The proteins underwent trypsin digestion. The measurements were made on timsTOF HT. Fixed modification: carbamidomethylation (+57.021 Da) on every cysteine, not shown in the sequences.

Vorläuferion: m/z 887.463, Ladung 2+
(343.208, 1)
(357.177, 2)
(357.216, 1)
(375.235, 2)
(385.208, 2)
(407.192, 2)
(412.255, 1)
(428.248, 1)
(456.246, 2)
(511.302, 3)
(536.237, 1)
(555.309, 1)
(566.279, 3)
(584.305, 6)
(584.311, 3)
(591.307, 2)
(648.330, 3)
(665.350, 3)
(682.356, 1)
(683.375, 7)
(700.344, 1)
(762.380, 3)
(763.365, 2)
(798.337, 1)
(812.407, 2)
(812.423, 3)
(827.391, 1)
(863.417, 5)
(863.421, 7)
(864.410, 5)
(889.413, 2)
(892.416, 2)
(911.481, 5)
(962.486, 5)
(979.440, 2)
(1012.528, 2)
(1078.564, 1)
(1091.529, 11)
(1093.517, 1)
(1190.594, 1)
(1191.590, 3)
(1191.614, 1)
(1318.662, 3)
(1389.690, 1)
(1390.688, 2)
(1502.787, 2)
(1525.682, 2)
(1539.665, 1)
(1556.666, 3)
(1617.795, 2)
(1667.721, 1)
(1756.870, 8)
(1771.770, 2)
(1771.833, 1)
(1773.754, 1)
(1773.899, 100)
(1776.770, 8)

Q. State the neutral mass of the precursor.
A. That works out to 1772.911 Da: (m/z − 1.00728) × 2.

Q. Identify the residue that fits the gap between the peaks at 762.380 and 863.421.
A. Measured gap 101.041 versus residue mass 101.048: a match to threonine (T).

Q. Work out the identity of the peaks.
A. 1773.899 prec, 1091.529 y10, 683.375 b7, 863.421 y8, 584.305 b6, 911.481 b9, 962.486 y9, 762.380 y7, 1318.662 y12, 648.330 y6, 665.350 b7-H2O, 357.177 int(QVE), 375.235 y3, 456.246 b5, 812.407 b8, 385.208 b4, 591.307 y5, 1617.795 y15, 1390.688 y13 isotope, 1012.528 b10, 1502.787 y14, 412.255 int(IAQV), 357.216 a4, 1190.594 y11, 428.248 a5, 1389.690 y13

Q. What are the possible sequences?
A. VGDIAQVEVTNGSESIR
Certainty: 0.90

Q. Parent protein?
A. Uncharacterized protein (A0A6M4B9R5, Pseudomonas phage), residues 8 to 24.

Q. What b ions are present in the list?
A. b4, b5, b6, b7, b8, b9 and b10.

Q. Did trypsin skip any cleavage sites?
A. Missed sites: 0.